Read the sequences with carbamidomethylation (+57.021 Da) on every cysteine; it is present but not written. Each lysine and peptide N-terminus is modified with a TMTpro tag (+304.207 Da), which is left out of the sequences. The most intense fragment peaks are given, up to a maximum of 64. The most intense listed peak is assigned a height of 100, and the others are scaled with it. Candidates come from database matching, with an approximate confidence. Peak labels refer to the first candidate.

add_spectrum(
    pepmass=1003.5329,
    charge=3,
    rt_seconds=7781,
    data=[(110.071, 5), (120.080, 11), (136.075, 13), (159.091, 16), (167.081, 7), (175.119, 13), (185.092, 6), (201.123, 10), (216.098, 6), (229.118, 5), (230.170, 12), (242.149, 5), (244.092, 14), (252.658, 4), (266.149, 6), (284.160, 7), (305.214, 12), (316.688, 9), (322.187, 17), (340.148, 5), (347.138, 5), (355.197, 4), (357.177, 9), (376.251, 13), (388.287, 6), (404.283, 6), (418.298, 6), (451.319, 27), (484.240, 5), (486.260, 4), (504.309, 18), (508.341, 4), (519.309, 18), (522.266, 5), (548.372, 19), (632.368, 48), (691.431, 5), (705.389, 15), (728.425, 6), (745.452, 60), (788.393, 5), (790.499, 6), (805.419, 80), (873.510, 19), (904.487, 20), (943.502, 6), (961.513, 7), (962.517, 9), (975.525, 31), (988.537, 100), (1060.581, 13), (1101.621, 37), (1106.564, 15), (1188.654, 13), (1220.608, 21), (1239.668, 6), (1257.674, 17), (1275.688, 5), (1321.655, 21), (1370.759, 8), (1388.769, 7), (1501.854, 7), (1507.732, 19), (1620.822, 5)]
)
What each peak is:
175.119 → y1+ +R
322.187 → y2+ +F
522.266 → y4+ +AE
805.419 → y7+ +PSV
904.487 → y8+ +V
975.525 → y9+ +A
1106.564 → y10+ +M
1220.608 → y11+ +N
1321.655 → y12+ +T
1507.732 → y13+ +W
1620.822 → y14+ +L
376.251 → b1+ +A
504.309 → b2+ +Q
632.368 → b3+ +Q
745.452 → b4+ +L
873.510 → b5+ +Q
988.537 → b6+ +D
1101.621 → b7+ +I
1188.654 → b8+ +S
1275.688 → b9+ +S
1388.769 → b10+ +L
1501.854 → b11+ +L
788.393 → y7-NH3+
728.425 → b4-NH3+
1257.674 → b9-H2O+
1370.759 → b10-H2O+
167.081 → int(PS-H2O)
185.092 → int(PS)
201.123 → int(IS)
216.098 → int(TN)
229.118 → int(DI)
242.149 → int(QL)
244.092 → int(QD)
266.149 → int(VPS-H2O)
284.160 → int(VPS)
347.138 → int(TNM)
355.197 → int(AVPS)
357.177 → int(LQD)
484.240 → int(PSVAE)
120.080 → immonium F
159.091 → immonium W
305.214 → whole tag
Ranked matches:
  AQQLQDISSLLWTNMAVPSVAEFR (secure)
Monoisotopic mass: 3007.5762 Da
Mass error: +0.2 ppm
Bonds covered: 20 of 23
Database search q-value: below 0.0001
Protein: Midasin (Mdn1, A2ANY6)
Location: 3097-3120
Species: Mus musculus
Measured neutral mass: 3007.577 Da
Residues whose order the peaks leave open: P18-V20, A21-E22

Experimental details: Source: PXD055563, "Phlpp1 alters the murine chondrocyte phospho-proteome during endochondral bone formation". Source organism: Mus musculus. Experimental condition: material: chondrocytes; extract: total protein (unenriched); fraction: 06. Cleavage enzyme: trypsin. Instrument for these spectra: Orbitrap Fusion Lumos.